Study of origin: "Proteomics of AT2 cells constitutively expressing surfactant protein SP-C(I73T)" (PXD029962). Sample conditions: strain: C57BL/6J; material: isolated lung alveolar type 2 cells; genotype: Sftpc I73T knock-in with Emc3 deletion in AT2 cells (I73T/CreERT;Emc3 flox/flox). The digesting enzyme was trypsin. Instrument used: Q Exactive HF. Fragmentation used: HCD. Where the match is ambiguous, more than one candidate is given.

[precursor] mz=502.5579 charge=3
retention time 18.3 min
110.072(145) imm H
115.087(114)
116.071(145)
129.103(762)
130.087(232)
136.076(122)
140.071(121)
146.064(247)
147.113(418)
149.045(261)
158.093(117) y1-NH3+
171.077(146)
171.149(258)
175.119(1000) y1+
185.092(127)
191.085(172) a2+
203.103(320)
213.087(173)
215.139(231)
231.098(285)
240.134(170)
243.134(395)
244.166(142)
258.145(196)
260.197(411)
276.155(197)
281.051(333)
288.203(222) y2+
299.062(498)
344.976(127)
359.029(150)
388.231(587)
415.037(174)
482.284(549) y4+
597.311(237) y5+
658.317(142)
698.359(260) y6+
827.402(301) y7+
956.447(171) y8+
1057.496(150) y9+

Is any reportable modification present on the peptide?
None.

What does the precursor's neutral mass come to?
1504.652 Da, which is the difference m/z − 1.00728 multiplied by 3.

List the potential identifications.
MSTETEETDGHLR
Posterior probability: 0.99
Other contenders: none found

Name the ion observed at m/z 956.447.
The signal at m/z 956.447 corresponds to y8+, namely the last 8 residues (EETDGHLR), charge 1+.